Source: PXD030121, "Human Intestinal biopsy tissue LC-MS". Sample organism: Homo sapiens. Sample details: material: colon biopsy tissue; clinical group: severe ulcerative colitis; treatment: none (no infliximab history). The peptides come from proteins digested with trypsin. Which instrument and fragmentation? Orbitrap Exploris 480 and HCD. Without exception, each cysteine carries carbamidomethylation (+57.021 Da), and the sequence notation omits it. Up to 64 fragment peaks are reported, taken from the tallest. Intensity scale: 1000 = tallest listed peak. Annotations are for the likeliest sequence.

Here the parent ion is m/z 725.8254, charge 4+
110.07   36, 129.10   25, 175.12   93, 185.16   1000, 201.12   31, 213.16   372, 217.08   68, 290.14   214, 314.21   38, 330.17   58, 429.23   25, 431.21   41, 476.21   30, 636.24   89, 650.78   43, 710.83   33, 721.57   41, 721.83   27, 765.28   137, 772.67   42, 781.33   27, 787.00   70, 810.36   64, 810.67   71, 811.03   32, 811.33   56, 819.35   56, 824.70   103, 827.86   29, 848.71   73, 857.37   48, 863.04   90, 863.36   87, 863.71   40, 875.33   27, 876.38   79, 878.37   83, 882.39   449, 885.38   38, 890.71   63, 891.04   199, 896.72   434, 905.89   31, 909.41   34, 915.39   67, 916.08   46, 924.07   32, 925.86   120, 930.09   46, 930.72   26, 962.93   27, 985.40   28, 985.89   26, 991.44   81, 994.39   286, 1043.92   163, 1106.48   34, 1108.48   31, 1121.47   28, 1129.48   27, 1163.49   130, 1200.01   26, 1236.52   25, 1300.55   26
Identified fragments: 110.07 -> immonium H, 175.12 -> y1, 185.16 -> a2, 201.12 -> internal-VT, 213.16 -> b2, 217.08 -> internal-TD, 290.14 -> y2, 314.21 -> b3, 330.17 -> internal-TDL, 429.23 -> b4, 431.21 -> internal-TDLT, 476.21 -> y4, 636.24 -> y5, 650.78 -> y11(2+), 721.57 -> precursor-17(4+), 721.83 -> precursor-17(4+) isotope, 765.28 -> y6, 787.00 -> y19(3+), 824.70 -> y20(3+), 863.04 -> y21(3+), 875.33 -> y14(2+), 878.37 -> y7, 896.72 -> y22(3+), 909.41 -> b23(3+), 925.86 -> y15(2+), 985.40 -> y16-18(2+), 985.89 -> y16-17(2+), 991.44 -> y8, 994.39 -> y16(2+), 1043.92 -> y17(2+), 1106.48 -> y9, 1129.48 -> y18(2+), 1163.49 -> y10, 1236.52 -> y20(2+), 1300.55 -> y11
Call: LVTDLTK[Carbamyl]VHTECCHGDLLECADDR 0.90
Mods: carbamylation on K7 | Precursor error: -6.0 ppm | Bonds covered: 19 of 23 | Protein: Albumin (ALB, P02768) | Stretches of unproven order: L1-V2, E11-C13, A21-D22